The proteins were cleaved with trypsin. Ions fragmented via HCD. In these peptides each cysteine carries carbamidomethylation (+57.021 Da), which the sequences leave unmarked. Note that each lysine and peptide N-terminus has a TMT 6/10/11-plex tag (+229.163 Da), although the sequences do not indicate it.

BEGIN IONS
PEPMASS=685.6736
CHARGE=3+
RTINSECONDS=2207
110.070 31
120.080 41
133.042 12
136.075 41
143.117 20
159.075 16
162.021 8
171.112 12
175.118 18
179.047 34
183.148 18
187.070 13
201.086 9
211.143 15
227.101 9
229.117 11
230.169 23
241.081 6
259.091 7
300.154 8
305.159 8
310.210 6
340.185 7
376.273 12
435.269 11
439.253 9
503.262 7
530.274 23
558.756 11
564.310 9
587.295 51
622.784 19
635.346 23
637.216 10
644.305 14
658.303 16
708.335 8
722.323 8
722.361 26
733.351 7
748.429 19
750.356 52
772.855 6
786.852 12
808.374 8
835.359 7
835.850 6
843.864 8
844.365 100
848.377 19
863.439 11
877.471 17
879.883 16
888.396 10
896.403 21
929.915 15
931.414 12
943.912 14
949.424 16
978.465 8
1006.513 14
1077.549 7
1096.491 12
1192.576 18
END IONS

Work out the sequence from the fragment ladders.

The precursor ion at m/z 685.6736 carries charge 3+, so its neutral mass is 2053.999 Da.

Beginning at water plus a proton (19.018), read the y ions from the C-terminus:
y1 175.118: +156.100 = R
y3 435.269: +260.151 = a gap consistent with F + L/I
y4 564.310: +129.041 = E
y5 635.346: +71.036 = A
y6 748.429: +113.083 = L/I
y7 877.471: +129.042 = E
y8 1006.513: +129.042 = E
y9 1077.549: +71.036 = A
y10 1192.576: +115.027 = D
Delta mass, final y ion to intact peptide (MH+): 862.43 = an unread stretch

Reading the b ions from the N-terminus, with a proton (1.007) as the start:
b ion 530.274: +529.267 = a gap consistent with H + Y, or N + W, after taking off the terminal +229.16
b ion 587.295: +57.021 = G
b ion 750.356: +163.061 = Y
b ion 863.439: +113.083 = L/I
b ion 978.465: +115.026 = D

Result: <529.267>GYLDAEELAE<260.151>R, incomplete where a mass is shown. Each L may be isoleucine.

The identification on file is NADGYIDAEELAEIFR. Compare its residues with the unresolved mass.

529.267 Da is [TMT6plex]-NAD, whose residues add up to 529.270.
260.151 Da is IF, whose residues add up to 260.152.
The whole peptide comes to 2054.016 Da, against 2053.999 measured.

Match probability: 0.99
Identified fragments: 120.08 (immonium F) | 136.08 (immonium Y) | 175.12 (y1) | 230.17 (tag ion) | 300.15 (IDA internal) | 305.16 (y2-NH3) | 435.27 (y3) | 530.27 (b3) | 564.31 (y4) | 587.30 (b4) | 635.35 (y5) | 722.36 (a5) | 748.43 (y6) | 750.36 (b5) | 863.44 (b6) | 877.47 (y7) | 978.47 (b7) | 1006.51 (y8) | 1077.55 (y9) | 1192.58 (y10)